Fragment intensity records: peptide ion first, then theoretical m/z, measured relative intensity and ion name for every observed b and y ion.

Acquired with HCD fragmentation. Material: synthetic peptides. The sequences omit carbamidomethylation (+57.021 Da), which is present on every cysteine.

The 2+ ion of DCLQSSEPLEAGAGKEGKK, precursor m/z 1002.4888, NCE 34
{147.113, 5} (y1)
{275.208, 3} (y2)
{276.065, 100} (b2)
{332.229, 10} (y3)
{389.149, 35} (b3)
{461.272, 10} (y4)
{517.208, 15} (b4)
{589.367, 7} (y5)
{592.835, 6} (y12^2+)
{604.240, 13} (b5)
{646.388, 23} (y6)
{691.272, 2} (b6)
{717.425, 7} (y7)
{744.389, 2} (y15^2+)
{774.447, 29} (y8)
{808.418, 3} (y16^2+)
{845.484, 34} (y9)
{864.960, 4} (y17^2+)
{974.527, 17} (y10)
{1087.611, 5} (y11)
{1184.663, 76} (y12)
{1313.706, 7} (y13)
{1400.738, 9} (y14)
{1487.770, 8} (y15)

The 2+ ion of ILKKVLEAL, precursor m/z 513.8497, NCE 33
{132.102, 58} (y1)
{203.139, 44} (y2)
{227.175, 29} (b2)
{242.186, 9} (b4^2+)
{332.182, 4} (y3)
{355.270, 3} (b3)
{400.766, 11} (y7^2+)
{412.784, 3} (b7^2+)
{445.266, 2} (y4)
{448.302, 19} (b8^2+)
{457.308, 33} (y8^2+)
{483.365, 6} (b4)
{544.334, 2} (y5)
{582.434, 20} (b5)
{672.429, 29} (y6)
{695.518, 15} (b6)
{800.524, 100} (y7)
{824.560, 23} (b7)
{895.598, 26} (b8)
{913.608, 37} (y8)

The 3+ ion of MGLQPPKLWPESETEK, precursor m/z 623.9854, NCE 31
{147.113, 64} (y1)
{189.069, 42} (b2)
{276.155, 10} (y2)
{302.153, 37} (b3)
{377.203, 10} (y3)
{410.190, 20} (y7^2+)
{430.212, 10} (b4)
{506.246, 5} (y4)
{593.278, 22} (y5)
{672.346, 18} (y11^2+)
{720.872, 100} (y12^2+)
{819.373, 70} (y7)
{865.496, 11} (b8)
{869.954, 16} (y15^2+)
{1005.452, 13} (y8)
{1051.576, 5} (b9)
{1118.536, 9} (y9)
{1343.684, 7} (y11)

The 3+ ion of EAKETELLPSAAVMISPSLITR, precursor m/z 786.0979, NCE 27
{175.119, 3} (y1)
{276.167, 3} (y2)
{343.713, 9} (y6^2+)
{387.229, 4} (y7^2+)
{389.251, 2} (y3)
{457.745, 3} (b8^2+)
{502.335, 2} (y4)
{506.271, 3} (b9^2+)
{509.292, 1} (y9^2+)
{549.787, 2} (b10^2+)
{559.272, 2} (b5)
{585.306, 9} (b11^2+)
{589.367, 2} (y5)
{620.825, 34} (b12^2+)
{670.359, 24} (b13^2+)
{686.420, 75} (y6)
{688.315, 2} (b6)
{721.905, 10} (y14^2+)
{735.879, 6} (b14^2+)
{773.452, 100} (y7)
{778.447, 1} (y15^2+)
{801.399, 12} (b7)
{884.464, 2} (b17^2+)
{886.536, 79} (y8)
{914.483, 49} (b8)
{1017.576, 76} (y9)
{1098.568, 2} (b10)
{1116.645, 20} (y10)
{1169.605, 3} (b11)
{1187.682, 9} (y11)
{1240.642, 19} (b12)
{1258.719, 2} (y12)
{1339.710, 9} (b13)
{1345.751, 3} (y13)
{1442.804, 4} (y14)
{1470.751, 5} (b14)
{1583.835, 1} (b15)

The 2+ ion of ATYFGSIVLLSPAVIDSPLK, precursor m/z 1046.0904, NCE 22
{444.282, 3} (y4)
{740.361, 12} (b7)
{839.430, 19} (b8)
{878.516, 3} (y17^2+)
{939.551, 65} (y9)
{952.514, 22} (b9)
{1026.583, 100} (y10)
{1065.598, 26} (b10)
{1139.667, 49} (y11)
{1152.630, 17} (b11)
{1252.751, 51} (y12)
{1351.820, 43} (y13)
{1464.904, 5} (y14)
{1608.957, 3} (y16)

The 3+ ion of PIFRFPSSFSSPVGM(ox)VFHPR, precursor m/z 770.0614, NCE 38
{175.119, 91} (y1)
{211.144, 86} (b2)
{272.172, 100} (y2)
{358.213, 17} (b3)
{409.231, 44} (y3)
{423.237, 17} (b7^2+)
{466.753, 15} (b8^2+)
{514.314, 35} (b4)
{528.276, 28} (y9^2+)
{540.287, 14} (b9^2+)
{556.299, 62} (y4)
{655.367, 39} (y5)
{661.382, 16} (b5)
{802.403, 21} (y6)
{845.467, 27} (b7)
{859.424, 68} (y7)
{932.499, 61} (b8)
{958.493, 19} (y8)
{1055.546, 31} (y9)
{1079.567, 28} (b9)
{1142.578, 14} (y10)
{1253.631, 39} (b11)

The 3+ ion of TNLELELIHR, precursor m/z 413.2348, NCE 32
{156.593, 7} (y2^2+)
{175.119, 73} (y1)
{213.135, 6} (y3^2+)
{216.098, 60} (b2)
{269.677, 13} (y4^2+)
{312.178, 88} (y2)
{329.182, 6} (b3)
{334.198, 7} (y5^2+)
{390.740, 21} (y6^2+)
{425.262, 81} (y3)
{458.225, 4} (b4)
{511.803, 4} (y8^2+)
{538.346, 100} (y4)
{667.389, 87} (y5)
{780.473, 77} (y6)
{909.515, 36} (y7)

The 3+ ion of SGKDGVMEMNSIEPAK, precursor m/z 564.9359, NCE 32
{147.113, 29} (y1)
{218.150, 6} (y2)
{315.203, 100} (y3)
{388.183, 11} (b4)
{402.681, 6} (b8^2+)
{544.273, 62} (b6)
{557.329, 17} (y5)
{644.361, 41} (y6)
{675.313, 33} (b7)
{758.404, 59} (y7)
{804.356, 38} (b8)
{935.396, 10} (b9)
{1018.487, 10} (y9)

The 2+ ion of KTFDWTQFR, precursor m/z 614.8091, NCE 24
{175.119, 6} (y1)
{230.150, 21} (b2)
{322.187, 5} (y2)
{377.218, 5} (b3)
{450.246, 6} (y3)
{492.245, 44} (b4)
{500.238, 1} (y7^2+)
{550.762, 3} (y8^2+)
{551.294, 22} (y4)
{678.325, 7} (b5)
{737.373, 69} (y5)
{779.372, 3} (b6)
{852.400, 31} (y6)
{907.431, 4} (b7)
{999.468, 71} (y7)
{1054.499, 3} (b8)
{1100.516, 100} (y8)

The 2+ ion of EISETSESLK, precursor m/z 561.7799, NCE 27
{147.113, 5} (y1)
{243.134, 18} (b2)
{260.197, 2} (y2)
{330.166, 1} (b3)
{332.679, 1} (y6^2+)
{347.229, 9} (y3)
{397.201, 1} (y7^2+)
{440.717, 11} (y8^2+)
{459.209, 1} (b4)
{476.271, 5} (y4)
{497.259, 2} (y9^2+)
{560.256, 1} (b5)
{563.304, 27} (y5)
{664.351, 64} (y6)
{793.394, 19} (y7)
{880.426, 100} (y8)
{993.510, 2} (y9)

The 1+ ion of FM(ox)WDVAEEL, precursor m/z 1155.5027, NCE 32
{261.145, 3} (y2)
{295.111, 100} (b2)
{481.190, 18} (b3)
{596.217, 60} (b4)
{695.286, 12} (b5)
{766.323, 7} (b6)
{895.365, 5} (b7)

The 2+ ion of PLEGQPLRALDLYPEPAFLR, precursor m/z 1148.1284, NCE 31
{175.119, 28} (y1)
{211.144, 5} (b2)
{340.187, 6} (b3)
{525.267, 12} (b5)
{603.361, 86} (y5)
{829.457, 19} (y7)
{885.999, 9} (y15^2+)
{891.505, 6} (b8)
{978.539, 51} (y17^2+)
{992.520, 8} (y8)
{1075.626, 4} (b10)
{1105.604, 100} (y9)
{1190.653, 100} (b11)
{1220.631, 7} (y10)
{1404.752, 9} (y12)
{1466.800, 16} (b13)
{1692.896, 26} (b15)

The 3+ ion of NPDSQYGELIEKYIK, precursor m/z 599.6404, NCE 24
{147.113, 11} (y1)
{212.103, 14} (b2)
{260.197, 3} (y2)
{276.181, 3} (y4^2+)
{327.130, 4} (b3)
{340.703, 2} (y5^2+)
{397.245, 8} (y6^2+)
{414.162, 5} (b4)
{423.260, 4} (y3)
{453.787, 19} (y7^2+)
{518.308, 4} (y8^2+)
{542.221, 6} (b5)
{546.819, 69} (y9^2+)
{551.355, 6} (y4)
{628.350, 100} (y10^2+)
{680.398, 18} (y5)
{692.380, 13} (y11^2+)
{705.284, 3} (b6)
{735.896, 48} (y12^2+)
{762.305, 2} (b7)
{769.362, 4} (b13^2+)
{793.409, 55} (y13^2+)
{825.904, 2} (b14^2+)
{841.935, 26} (y14^2+)
{891.348, 10} (b8)
{906.566, 6} (y7)
{1004.432, 4} (b9)
{1035.609, 1} (y8)
{1092.630, 3} (y9)
{1246.559, 1} (b11)
{1255.693, 2} (y10)

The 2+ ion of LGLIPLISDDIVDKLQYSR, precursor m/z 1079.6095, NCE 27
{175.119, 1} (y1)
{262.151, 1} (y2)
{284.197, 29} (b3)
{397.281, 8} (b4)
{425.214, 2} (y3)
{494.334, 3} (b5)
{553.273, 2} (y4)
{607.418, 7} (b6)
{666.357, 3} (y5)
{720.502, 4} (b7)
{776.404, 2} (y13^2+)
{794.452, 6} (y6)
{881.473, 100} (y15^2+)
{909.479, 4} (y7)
{922.561, 2} (b9)
{938.015, 7} (y16^2+)
{994.557, 1} (y17^2+)
{1008.547, 2} (y8)
{1023.068, 1} (y18^2+)
{1037.588, 2} (b10)
{1121.631, 4} (y9)
{1236.658, 4} (y10)
{1351.685, 3} (y11)
{1438.717, 16} (y12)
{1551.801, 5} (y13)
{1605.946, 1} (b15)
{1664.885, 2} (y14)
{1761.938, 37} (y15)